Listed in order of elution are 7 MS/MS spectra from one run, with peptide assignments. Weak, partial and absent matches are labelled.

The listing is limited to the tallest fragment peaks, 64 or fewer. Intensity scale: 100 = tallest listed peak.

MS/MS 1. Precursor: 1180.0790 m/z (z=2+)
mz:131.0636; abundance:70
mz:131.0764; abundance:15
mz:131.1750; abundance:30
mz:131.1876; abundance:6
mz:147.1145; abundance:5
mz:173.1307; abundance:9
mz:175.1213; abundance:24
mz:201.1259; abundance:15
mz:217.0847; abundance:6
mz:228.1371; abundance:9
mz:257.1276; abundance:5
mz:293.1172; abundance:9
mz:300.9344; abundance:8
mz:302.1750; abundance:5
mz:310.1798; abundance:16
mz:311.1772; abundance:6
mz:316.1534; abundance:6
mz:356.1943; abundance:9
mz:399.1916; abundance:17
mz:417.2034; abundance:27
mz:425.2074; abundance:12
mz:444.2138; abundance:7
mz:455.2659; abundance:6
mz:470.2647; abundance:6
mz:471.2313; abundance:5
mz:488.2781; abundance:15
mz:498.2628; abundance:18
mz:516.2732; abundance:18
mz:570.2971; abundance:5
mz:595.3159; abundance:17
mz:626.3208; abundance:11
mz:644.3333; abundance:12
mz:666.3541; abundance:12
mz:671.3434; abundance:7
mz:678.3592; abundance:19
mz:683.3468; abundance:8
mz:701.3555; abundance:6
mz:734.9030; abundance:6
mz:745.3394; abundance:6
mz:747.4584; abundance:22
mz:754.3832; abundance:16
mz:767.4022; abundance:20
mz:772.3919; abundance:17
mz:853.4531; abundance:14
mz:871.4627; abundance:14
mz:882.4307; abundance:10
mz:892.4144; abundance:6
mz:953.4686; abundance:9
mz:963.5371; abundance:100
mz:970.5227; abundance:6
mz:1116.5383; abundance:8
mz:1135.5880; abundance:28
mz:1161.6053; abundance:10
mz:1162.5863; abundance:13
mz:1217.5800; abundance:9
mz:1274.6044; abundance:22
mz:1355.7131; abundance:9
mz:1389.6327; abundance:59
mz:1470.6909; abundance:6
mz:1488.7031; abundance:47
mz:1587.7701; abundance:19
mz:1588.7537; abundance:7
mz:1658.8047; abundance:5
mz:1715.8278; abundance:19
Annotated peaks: 147.11 [y1]; 310.18 [y2]; 425.21 [y3]; 595.32 [y5]; 666.35 [y6]; 767.40 [y7]; 882.43 [y8]; 953.47 [y9]; 1116.54 [y10]; 1217.58 [y11]; 1274.60 [y12]; 1389.63 [y13]; 1488.70 [y14]; 1587.77 [y15]; 1658.80 [y16]; 1715.83 [y17]; 201.13 [b2]; 302.18 [b3]; 417.20 [b4]; 516.27 [b5]; 644.33 [b6]; 701.36 [b7]; 772.39 [b8]; 871.46 [b9]; 970.52 [b10]; 1470.69 [y14-H2O]; 399.19 [b4-H2O]; 498.26 [b5-H2O]; 626.32 [b6-H2O]; 683.35 [b7-H2O]; 754.38 [b8-H2O]; 853.45 [b9-H2O]; 173.13 [a2]; 488.28 [a5]; 217.08 [int. TD]; 228.14 [int. VQ]; 257.13 [int. QGA]; 316.15 [int. TDV]; 356.19 [int. VQGA]; 444.21 [int. TDVQ]
Proposed sequence: SLTDVQGAVVN(+0.98)GTYADTAGLDYK
Assignment confidence: very strong
Runners-up: nothing close
Modified residues: deamidation on N11 | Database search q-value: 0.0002 | Neutral mass: 2358.143 Da | Residues whose order the peaks leave open: S1-L2, G19-L20

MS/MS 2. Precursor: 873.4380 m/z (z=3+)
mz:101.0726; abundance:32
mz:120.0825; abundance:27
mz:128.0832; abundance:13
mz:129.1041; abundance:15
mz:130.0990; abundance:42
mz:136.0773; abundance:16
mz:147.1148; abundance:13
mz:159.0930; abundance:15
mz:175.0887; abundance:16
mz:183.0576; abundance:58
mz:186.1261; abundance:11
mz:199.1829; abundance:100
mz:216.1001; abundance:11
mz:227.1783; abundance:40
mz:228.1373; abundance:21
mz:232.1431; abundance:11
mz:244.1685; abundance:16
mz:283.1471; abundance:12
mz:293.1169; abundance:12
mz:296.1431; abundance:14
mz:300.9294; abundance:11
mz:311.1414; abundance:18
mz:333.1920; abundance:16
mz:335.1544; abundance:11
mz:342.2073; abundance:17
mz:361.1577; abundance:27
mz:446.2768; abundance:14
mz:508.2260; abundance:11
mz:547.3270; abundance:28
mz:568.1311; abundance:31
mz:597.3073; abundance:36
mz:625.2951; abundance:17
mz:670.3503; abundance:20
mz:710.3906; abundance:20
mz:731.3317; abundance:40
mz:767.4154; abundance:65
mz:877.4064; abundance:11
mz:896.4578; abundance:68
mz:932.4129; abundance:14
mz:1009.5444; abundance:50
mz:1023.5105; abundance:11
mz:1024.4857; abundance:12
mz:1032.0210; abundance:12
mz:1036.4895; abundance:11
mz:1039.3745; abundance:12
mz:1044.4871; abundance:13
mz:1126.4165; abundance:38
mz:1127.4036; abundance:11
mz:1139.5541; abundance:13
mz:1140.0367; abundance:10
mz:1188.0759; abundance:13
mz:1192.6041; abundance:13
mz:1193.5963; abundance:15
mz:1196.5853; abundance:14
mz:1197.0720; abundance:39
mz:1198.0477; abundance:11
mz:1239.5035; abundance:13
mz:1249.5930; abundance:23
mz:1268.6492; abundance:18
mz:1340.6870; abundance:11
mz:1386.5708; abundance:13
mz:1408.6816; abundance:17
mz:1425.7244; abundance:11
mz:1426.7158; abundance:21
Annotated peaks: none made
Proposed sequence: no peptide assigned
Neutral mass: 2617.292 Da

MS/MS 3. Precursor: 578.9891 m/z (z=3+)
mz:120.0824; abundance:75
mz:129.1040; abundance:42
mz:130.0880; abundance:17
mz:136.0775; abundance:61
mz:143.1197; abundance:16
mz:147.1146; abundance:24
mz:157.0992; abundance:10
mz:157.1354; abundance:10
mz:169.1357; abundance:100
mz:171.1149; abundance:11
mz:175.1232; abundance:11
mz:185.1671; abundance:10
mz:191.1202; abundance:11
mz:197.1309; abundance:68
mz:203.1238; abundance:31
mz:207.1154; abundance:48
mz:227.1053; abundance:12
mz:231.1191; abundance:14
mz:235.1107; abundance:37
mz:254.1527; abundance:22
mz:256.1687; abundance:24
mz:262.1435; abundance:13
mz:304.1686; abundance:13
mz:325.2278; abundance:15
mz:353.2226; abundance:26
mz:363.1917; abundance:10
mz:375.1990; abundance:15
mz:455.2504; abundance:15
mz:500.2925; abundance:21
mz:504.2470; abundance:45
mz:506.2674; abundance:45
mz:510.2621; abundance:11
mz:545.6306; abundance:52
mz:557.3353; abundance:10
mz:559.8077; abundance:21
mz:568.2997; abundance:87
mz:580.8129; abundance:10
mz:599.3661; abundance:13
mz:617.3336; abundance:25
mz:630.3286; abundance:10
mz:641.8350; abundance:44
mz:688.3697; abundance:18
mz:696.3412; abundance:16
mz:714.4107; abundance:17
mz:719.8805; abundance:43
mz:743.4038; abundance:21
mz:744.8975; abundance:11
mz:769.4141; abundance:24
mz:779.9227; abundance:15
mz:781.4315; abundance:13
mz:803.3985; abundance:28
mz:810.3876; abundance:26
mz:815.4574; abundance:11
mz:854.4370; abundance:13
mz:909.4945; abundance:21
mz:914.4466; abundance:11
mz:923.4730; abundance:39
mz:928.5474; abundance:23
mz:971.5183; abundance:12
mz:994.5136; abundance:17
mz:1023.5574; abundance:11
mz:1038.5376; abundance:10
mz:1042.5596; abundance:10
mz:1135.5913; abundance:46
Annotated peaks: 147.11 [y1]; 262.14 [y2]; 506.27 [y4]; 781.43 [y6]; 909.49 [y8]; 455.25 [y8^2+]; 1038.54 [y9]; 1135.59 [y10]; 568.30 [y10^2+]; 641.84 [y11^2+]; 719.88 [y13^2+]; 769.41 [y14^2+]; 545.63 [y15^3+]; 197.13 [b2]; 353.22 [b4]; 599.37 [b6]; 129.10 [y1-H2O]; 130.09 [y1-NH3]; 617.33 [y5-NH3]; 169.14 [a2]; 325.23 [a4]; 157.10 [int. VG]; 227.11 [int. PE]; 254.15 [int. PVG]; 256.17 [int. VGV]; 304.17 [int. GVF]; 500.29 [int. PVGVF]; 630.33 [int. PEGAFK]; 120.08 [immonium F]
Proposed sequence: VPVGVFPEGAFKPFDK selected as M+1
Assignment confidence: very strong
Runners-up: nothing close
Modified residues: none | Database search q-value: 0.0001 | Neutral mass: 1733.945 Da (M+1 peak) | Residues whose order the peaks leave open: G9-A10, F11-K12, P13-F14

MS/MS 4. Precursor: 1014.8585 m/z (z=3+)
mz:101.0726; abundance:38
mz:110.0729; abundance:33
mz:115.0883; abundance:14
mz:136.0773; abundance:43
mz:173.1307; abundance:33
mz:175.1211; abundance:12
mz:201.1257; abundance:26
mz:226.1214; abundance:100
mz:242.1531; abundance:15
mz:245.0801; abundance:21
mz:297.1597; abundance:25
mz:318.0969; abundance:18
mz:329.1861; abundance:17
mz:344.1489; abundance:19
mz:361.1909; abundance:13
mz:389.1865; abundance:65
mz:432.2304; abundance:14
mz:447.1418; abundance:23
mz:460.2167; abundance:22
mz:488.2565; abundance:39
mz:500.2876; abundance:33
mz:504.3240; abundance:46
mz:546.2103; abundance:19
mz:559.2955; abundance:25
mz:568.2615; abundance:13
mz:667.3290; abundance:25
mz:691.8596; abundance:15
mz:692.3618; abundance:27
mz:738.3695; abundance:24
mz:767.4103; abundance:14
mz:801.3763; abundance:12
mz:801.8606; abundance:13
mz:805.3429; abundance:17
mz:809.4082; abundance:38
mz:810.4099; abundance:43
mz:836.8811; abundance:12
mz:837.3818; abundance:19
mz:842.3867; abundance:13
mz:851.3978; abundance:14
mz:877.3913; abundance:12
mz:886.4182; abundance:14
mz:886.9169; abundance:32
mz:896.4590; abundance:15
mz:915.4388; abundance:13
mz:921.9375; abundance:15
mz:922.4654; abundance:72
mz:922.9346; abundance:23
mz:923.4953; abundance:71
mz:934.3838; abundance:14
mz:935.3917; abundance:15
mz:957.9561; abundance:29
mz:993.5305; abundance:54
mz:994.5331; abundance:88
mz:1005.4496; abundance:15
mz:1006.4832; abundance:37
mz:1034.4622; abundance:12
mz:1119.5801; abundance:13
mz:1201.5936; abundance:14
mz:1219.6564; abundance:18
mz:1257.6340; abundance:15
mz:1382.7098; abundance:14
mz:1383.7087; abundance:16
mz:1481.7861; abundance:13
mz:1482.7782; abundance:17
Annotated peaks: 504.32 [y4]; 1119.58 [y10]; 1257.63 [y23^2+]; 201.13 [b2]; 329.19 [b3]; 173.13 [a2]; 101.07 [immonium Q]; 110.07 [immonium H]; 136.08 [immonium Y]
Proposed sequence: TVQSLLNYQGAGH(+57.02)NAAIQIGSQDDPFIK
Assignment confidence: very weak
Runners-up: nothing close
Neutral mass: 3041.554 Da

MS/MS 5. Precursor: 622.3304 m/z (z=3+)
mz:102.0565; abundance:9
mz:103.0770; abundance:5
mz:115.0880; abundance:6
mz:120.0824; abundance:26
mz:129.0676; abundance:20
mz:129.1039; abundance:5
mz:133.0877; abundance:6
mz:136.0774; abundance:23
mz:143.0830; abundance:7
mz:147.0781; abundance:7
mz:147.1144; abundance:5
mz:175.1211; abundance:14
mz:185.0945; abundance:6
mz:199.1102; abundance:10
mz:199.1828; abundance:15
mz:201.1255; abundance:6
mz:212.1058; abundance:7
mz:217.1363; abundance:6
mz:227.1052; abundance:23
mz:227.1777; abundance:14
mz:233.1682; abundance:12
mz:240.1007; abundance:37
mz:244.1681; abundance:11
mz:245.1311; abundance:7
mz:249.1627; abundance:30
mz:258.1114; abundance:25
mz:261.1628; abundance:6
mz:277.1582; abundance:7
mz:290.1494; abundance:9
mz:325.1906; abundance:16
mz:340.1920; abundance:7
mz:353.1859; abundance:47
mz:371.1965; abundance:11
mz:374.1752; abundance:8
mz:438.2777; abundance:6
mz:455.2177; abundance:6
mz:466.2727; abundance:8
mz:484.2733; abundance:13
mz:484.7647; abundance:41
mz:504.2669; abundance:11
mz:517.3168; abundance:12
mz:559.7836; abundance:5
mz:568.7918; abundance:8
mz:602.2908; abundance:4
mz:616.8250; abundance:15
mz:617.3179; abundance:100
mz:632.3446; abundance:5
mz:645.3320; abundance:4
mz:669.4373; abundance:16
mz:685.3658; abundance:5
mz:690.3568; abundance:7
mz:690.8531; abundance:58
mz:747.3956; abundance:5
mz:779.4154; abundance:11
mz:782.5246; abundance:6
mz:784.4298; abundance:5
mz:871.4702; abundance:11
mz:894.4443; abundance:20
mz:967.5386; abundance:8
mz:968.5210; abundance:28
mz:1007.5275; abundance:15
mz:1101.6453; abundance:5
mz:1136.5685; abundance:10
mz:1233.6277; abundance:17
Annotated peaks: 147.11 [y1]; 244.17 [y2]; 747.40 [y13^2+]; 258.11 [b3]; 371.20 [b4]; 129.10 [y1-H2O]; 240.10 [b3-H2O]; 353.19 [b4-H2O]; 102.06 [immonium E]; 136.08 [immonium Y]
Proposed sequence: DAAIM(+15.99)LGQSYLALEQPK selected as M+1
Assignment confidence: very weak
Runners-up: nothing close
Neutral mass: 1863.969 Da (M+1 peak)

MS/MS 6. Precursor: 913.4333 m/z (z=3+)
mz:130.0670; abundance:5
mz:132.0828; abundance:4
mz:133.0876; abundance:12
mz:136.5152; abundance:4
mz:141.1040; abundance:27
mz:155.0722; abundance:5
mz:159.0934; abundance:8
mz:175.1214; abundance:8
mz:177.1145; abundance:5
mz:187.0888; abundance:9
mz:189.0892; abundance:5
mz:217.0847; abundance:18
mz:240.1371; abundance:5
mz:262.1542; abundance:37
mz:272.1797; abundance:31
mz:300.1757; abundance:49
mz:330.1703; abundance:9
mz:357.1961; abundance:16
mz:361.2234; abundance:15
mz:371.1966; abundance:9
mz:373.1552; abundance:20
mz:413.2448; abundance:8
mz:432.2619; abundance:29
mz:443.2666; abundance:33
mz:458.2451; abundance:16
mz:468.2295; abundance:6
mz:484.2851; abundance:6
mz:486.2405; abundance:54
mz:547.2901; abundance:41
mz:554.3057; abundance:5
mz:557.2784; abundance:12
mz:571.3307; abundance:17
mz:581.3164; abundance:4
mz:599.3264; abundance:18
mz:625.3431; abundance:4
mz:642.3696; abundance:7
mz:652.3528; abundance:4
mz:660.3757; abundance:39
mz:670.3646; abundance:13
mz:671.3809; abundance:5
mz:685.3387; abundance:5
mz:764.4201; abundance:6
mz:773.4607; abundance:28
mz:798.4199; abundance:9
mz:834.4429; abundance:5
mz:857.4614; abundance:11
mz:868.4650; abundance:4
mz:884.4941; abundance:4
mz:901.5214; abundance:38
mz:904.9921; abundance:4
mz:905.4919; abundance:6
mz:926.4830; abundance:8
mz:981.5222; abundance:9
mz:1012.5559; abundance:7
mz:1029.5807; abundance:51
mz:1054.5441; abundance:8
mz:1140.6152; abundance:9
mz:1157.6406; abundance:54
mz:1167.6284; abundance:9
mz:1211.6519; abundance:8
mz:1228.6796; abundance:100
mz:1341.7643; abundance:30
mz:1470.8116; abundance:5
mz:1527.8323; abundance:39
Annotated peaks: 443.27 [y4]; 834.44 [y7]; 981.52 [y8]; 217.08 [b2]; 330.17 [b3]; 189.09 [a2]
Proposed sequence: SELADYFDDKQSEDIFDYIPAQK selected as M+1
Assignment confidence: weak
Runners-up: nothing close
Neutral mass: 2737.278 Da (M+1 peak)

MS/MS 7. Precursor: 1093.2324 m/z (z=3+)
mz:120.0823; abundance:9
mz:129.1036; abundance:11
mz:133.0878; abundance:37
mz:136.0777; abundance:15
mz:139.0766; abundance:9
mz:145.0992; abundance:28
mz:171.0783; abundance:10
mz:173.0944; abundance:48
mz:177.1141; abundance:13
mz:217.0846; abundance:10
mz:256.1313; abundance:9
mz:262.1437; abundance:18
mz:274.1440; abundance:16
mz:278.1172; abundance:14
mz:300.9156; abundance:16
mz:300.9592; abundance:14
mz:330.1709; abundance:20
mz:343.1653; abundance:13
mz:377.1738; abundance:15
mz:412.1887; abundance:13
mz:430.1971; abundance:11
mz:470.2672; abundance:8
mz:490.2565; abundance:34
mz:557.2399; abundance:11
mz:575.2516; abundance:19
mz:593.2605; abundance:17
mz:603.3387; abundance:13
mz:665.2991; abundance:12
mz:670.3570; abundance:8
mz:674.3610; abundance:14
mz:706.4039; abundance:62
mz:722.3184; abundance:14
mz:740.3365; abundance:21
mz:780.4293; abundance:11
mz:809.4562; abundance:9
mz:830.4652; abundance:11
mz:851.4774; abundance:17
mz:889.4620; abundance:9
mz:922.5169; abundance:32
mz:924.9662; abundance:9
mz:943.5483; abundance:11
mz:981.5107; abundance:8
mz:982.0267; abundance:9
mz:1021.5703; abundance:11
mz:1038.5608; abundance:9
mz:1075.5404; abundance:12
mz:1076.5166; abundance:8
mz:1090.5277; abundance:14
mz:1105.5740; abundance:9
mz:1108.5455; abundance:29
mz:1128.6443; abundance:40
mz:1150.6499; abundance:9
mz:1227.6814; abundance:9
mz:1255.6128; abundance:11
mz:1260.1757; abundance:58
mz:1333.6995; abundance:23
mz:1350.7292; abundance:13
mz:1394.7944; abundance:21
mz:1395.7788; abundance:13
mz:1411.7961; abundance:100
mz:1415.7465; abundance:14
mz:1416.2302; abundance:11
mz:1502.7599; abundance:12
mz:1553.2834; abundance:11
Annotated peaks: 262.14 [y2]; 377.17 [y3]; 490.26 [y4]; 603.34 [y5]; 830.47 [y7]; 943.55 [y8]; 1128.64 [y10]; 1411.80 [y13]; 706.40 [y13^2+]; 1260.18 [y23^2+]; 1333.70 [y24^2+]; 173.09 [b2]; 274.14 [b3]; 129.10 [y1-H2O]; 1394.79 [y13-NH3]; 256.13 [b3-H2O]; 343.17 [b4-H2O]; 430.20 [b5-H2O]; 593.26 [b6-H2O]; 740.34 [b7-H2O]; 145.10 [a2]; 217.08 [int. ES]; 665.30 [int. PAYAFD]; 120.08 [immonium F]; 136.08 [immonium Y]
Proposed sequence: TATSSYFPAYAFDKESVPSVGQLNLILDDK selected as M+1
Assignment confidence: strong
Runners-up: nothing close
Modified residues: none | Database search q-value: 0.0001 | Neutral mass: 3276.675 Da (M+1 peak) | Residues whose order the peaks leave open: T1-A2, S4-Y6, P8-V17, P18-V20, G21-Q22, N24-L25, D29-K30

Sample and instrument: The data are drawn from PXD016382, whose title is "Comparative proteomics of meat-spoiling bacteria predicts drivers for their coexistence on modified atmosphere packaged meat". Conditions of this sample: material: bacterial cells; medium: meat simulation medium; time: exponential growth phase. Digestion was done with trypsin. The instrument was Q Exactive HF-X, and the fragmentation method was HCD.